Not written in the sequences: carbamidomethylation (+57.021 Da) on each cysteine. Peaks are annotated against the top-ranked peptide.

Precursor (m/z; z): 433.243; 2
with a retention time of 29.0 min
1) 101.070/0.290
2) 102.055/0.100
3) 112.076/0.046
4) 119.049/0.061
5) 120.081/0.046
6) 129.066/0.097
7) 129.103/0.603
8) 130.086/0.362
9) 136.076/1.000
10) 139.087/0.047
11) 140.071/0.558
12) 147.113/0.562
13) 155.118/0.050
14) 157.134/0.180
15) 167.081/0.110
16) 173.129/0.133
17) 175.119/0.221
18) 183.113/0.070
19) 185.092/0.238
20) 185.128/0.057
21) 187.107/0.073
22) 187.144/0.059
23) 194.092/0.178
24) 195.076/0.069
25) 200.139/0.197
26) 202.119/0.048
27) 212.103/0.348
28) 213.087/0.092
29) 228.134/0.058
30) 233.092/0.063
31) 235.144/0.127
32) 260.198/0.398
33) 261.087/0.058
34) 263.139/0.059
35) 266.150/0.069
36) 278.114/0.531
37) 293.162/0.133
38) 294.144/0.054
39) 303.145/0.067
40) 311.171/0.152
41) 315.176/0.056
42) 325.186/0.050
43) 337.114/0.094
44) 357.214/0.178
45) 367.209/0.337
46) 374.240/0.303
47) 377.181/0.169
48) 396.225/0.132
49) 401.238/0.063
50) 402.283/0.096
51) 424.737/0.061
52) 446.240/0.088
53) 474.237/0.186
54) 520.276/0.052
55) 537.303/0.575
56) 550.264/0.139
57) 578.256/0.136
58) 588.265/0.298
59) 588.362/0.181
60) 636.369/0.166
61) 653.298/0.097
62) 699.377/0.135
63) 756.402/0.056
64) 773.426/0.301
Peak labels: y1 = 147.113 | y2 = 260.198 | y3 = 374.240 | y4 = 537.303 | y5 = 636.369 | y1-H2O = 129.103 | y1-NH3 = 130.086 | y3-NH3 = 357.214 | y4-NH3 = 520.276 | b2-H2O = 212.103 | b2-NH3 = 213.087 | b3-H2O = 311.171 | b4-H2O = 474.237 | a1 = 101.070 | a2 = 202.119 | internal-NL-CO = 200.139 | internal-NL = 228.134 | internal-VY-CO = 235.144 | internal-VY = 263.139 | internal-YN = 278.114 | internal-VYN = 377.181 | imm Y = 136.076
Rank 1: QTVYNLK
Certainty: almost certain, 99%
Share of listed intensity explained: 56%; Bond coverage: 5 of 6; Measured neutral mass: 864.471 Da; Order not shown by the fragments: Q1-T2

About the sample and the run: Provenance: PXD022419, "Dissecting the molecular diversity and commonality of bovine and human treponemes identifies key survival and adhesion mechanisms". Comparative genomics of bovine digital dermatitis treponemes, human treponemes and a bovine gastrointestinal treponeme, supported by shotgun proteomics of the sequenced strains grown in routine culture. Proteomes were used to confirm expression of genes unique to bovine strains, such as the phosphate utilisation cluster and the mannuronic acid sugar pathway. Experimental condition: material: cell pellet. Protease used: trypsin. The mass spectrometer was Q Exactive.